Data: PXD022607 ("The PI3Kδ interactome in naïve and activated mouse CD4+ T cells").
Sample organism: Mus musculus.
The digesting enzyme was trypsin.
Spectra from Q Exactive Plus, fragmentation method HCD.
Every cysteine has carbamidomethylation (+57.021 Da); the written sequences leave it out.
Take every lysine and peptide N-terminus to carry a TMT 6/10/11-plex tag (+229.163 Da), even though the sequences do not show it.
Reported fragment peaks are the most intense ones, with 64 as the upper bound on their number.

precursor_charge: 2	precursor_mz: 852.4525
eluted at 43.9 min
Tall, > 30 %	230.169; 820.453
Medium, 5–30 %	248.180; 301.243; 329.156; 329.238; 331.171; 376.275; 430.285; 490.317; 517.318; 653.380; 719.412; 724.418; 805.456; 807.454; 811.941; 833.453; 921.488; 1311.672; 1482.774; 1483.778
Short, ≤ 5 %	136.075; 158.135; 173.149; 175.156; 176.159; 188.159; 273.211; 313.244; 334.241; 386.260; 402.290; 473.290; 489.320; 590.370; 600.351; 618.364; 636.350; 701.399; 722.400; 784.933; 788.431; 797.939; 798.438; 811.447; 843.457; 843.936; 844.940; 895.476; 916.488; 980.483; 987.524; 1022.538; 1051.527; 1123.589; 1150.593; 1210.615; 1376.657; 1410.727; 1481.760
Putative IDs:
- VTSTTNM(ox)AYNK [high]
Mods: oxidation on M7
Molecular formula: C67[13C]8H124N16[15N]2O24S
Mass error: -3.6 ppm
Explained intensity: 75%
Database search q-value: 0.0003
From protein: PDZ and LIM domain protein 5 (Pdlim5, Q8CI51)
Location: 117-127
Taxon: Mus musculus
Residues whose order the peaks leave open: none
Identified fragments:
376.275 y1+
490.317 y2+
653.380 y3+
724.418 y4+
329.238 b1+
430.285 b2+
517.318 b3+
618.364 b4+
719.412 b5+
833.453 b6+
980.483 b7+
1051.527 b8+
473.290 y2-NH3+
636.350 y3-NH3+
807.454 y5-CH4SO+
1022.538 y7-CH4SO+
1123.589 y8-CH4SO+
1311.672 y10-CH4SO+
600.351 b4-H2O+
701.399 b5-H2O+
916.488 b7-CH4SO+
987.524 b8-CH4SO+
1150.593 b9-CH4SO+
301.243 a1+
402.290 a2+
489.320 a3+
590.370 a4+
805.456 a6+
820.453 p-CH4SO++
843.936 p-NH3++
136.075 Y immonium
230.169 cleaved tag